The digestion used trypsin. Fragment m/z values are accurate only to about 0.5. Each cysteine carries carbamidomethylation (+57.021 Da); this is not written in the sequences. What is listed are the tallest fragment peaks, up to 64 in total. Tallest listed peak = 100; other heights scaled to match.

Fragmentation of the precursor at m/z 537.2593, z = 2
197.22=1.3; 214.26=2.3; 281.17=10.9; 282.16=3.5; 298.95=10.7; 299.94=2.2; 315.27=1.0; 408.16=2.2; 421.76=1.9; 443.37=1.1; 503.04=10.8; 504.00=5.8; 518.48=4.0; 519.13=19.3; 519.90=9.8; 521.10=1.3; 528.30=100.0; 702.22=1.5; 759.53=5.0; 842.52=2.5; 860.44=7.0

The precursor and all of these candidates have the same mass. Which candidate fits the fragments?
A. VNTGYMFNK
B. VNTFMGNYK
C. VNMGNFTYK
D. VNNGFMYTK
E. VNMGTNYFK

A. Match counts for b and y ions: 6 for A, 4 for B, 2 for C, 2 for D and 3 for E.

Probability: 0.99
Assignments: y3 = 408.16, y6 = 759.53, y7 = 860.44, b2 = 214.26, b3 = 315.27, y7-H2O = 842.52, b2-NH3 = 197.22, b5-NH3 = 518.48, parent-H2O^2+ = 528.30